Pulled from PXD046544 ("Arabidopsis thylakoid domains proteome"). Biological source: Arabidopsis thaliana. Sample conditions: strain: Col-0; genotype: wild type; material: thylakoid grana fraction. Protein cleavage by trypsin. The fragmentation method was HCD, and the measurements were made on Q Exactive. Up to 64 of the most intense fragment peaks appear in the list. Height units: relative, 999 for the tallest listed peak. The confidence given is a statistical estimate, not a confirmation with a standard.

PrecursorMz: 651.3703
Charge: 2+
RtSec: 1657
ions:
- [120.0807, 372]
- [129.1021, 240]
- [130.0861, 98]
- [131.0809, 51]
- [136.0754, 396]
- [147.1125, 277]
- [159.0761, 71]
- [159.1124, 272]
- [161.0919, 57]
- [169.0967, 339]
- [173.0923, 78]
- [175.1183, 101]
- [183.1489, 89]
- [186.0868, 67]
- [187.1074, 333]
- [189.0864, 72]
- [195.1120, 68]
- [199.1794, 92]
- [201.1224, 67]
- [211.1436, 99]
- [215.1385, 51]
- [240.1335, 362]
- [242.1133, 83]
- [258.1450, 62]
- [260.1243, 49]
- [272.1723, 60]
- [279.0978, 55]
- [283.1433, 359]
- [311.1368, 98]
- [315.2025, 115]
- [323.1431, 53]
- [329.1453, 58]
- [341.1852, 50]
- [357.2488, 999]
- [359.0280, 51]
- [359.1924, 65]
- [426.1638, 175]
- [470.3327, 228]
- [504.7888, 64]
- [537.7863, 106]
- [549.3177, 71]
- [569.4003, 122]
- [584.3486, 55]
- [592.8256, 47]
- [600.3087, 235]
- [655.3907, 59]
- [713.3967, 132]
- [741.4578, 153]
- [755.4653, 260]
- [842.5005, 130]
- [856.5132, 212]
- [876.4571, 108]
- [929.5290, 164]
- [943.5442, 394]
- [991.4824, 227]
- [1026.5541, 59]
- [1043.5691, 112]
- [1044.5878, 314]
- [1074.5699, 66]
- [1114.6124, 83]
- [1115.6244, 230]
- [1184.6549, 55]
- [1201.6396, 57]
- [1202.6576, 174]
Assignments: y1 +K at 147.1125 | y3 +PI at 357.2488 | y4 +L at 470.3327 | y5 +V at 569.4003 | y7 +GE at 755.4653 | y8 +T at 856.5132 | y9 +S at 943.5442 | y10 +T at 1044.5878 | y11 +A at 1115.6244 | y12 +S at 1202.6576 | b2 +VS at 187.1074 | b3 +A at 258.1450 | b4 +T at 359.1924 | y1-H2O at 129.1021 | y1-NH3 at 130.0861 | y11-H2O 2+ at 549.3177 | y12-H2O at 1184.6549 | y12-H2O 2+ at 592.8256 | b2-H2O at 169.0967 | b3-H2O at 240.1335 | b4-H2O at 341.1852 | a2 at 159.1124 | internal SA-CO at 131.0809 | internal SA at 159.0761 | internal TS-CO at 161.0919 | internal AT at 173.0923 | internal LP-CO at 183.1489 | internal TS at 189.0864 | internal LP at 211.1436 | internal SAT-H2O at 242.1133 | internal SAT at 260.1243
Best match: VSATSTGEVLPIK
Confidence: very high, 99%
Elemental formula: C57H100N14O20 | Theoretical neutral mass: 1300.7238 Da | Precursor error: +1.7 ppm | Explained intensity: 59% | Bonds covered: 10 of 12 | Source protein: Photosystem I reaction center subunit VI-1, chloroplastic (PSAH1, Q9SUI7) | Location: 118-130 | Specificity: one end was not made by the enzyme | Residues the ladder does not order: G7-E8, P11-I12